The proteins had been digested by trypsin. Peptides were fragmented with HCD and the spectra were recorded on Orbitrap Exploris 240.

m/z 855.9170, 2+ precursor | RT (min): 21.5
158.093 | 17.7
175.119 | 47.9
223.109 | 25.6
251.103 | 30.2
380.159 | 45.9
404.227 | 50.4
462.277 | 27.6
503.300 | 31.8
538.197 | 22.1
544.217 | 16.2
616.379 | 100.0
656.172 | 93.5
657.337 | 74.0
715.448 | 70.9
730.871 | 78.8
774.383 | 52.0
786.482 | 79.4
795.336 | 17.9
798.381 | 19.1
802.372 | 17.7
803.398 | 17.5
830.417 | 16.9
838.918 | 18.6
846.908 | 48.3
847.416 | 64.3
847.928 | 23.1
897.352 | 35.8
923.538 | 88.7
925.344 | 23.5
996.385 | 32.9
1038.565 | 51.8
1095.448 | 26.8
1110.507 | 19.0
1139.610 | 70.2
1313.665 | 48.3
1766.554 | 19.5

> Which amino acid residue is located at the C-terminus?
Arginine, symbol R.

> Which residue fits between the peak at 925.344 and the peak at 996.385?
The two peaks differ by 71.041; this matches alanine (A), residue mass 71.037.

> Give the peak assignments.
- 175.119: y1 +R
- 404.227: y3 +QT
- 503.300: y4 +V
- 616.379: y5 +L
- 715.448: y6 +V
- 786.482: y7 +A
- 923.538: y8 +H
- 462.277: y8 2+
- 1038.565: y9 +D
- 1139.610: y10 +T
- 1313.665: y11 +C(pam)
- 657.337: y11 2+
- 730.871: y12 2+ +F
- 774.383: y13 2+ +S
- 251.103: b2 +YS
- 925.344: b7
- 996.385: b8 +A
- 1095.448: b9 +V
- 158.093: y1-NH3
- 380.159: b3-H2O
- 223.109: a2
- 897.352: a7
- 846.908: precursor-H2O 2+
- 847.416: precursor-NH3 2+
- 538.197: int FC(pam)TD

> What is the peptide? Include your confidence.
YSFC(pam)TDHAVLVQTR (high, 99%)